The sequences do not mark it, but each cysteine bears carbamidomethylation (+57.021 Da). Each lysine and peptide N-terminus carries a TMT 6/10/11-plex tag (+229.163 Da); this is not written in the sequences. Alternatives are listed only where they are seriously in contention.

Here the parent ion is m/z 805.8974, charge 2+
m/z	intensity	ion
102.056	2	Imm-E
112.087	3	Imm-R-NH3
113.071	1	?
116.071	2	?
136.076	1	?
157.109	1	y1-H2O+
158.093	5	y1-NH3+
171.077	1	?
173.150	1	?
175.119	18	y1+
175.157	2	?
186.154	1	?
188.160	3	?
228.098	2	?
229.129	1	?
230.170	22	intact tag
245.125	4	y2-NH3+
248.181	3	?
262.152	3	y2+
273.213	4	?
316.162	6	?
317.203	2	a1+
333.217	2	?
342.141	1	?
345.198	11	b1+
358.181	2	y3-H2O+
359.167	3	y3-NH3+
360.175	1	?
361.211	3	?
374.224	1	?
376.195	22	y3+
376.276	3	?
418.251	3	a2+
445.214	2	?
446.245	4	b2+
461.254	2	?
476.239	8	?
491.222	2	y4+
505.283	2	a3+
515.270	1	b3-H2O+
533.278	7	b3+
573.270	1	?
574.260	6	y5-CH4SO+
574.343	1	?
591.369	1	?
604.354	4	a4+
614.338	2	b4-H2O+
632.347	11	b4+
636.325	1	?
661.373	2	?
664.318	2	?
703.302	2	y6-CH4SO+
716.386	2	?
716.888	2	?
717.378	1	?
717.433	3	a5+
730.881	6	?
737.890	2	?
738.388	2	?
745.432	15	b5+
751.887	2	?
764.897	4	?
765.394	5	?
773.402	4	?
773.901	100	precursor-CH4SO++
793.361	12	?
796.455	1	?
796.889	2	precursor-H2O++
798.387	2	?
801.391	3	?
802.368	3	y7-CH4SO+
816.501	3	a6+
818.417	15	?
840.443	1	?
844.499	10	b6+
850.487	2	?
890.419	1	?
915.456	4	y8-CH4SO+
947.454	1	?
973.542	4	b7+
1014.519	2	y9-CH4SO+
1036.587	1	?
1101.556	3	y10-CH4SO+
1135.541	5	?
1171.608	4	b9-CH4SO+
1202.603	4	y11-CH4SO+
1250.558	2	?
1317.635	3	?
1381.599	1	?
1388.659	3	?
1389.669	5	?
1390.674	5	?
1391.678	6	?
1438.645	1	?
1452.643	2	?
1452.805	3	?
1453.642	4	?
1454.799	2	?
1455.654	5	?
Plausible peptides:
- DTSVIVEM[+15.9949]DNSR, 99%
Modified residues: oxidation on M8; Molecular formula: C62[13C]4H112N17[15N]O26S; Monoisotopic mass: 1609.7820 Da; Bonds covered: 11 of 11
Probable second peptide in the scan: MDSTEPPYSQAR, charge 2, m/z 805.89; its peaks: 476.239 = b2+; 664.318 = b4+; 793.361 = b5+; 818.417 = y7+; 890.419 = b6+; 947.454 = y8+; 1135.541 = y10+

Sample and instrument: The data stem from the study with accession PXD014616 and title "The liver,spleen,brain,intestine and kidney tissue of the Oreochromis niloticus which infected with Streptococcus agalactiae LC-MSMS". Sample origin: Oreochromis niloticus niloticus. Sample conditions: fraction: 5. Digested with trypsin. Spectra were recorded on Q Exactive using HCD fragmentation.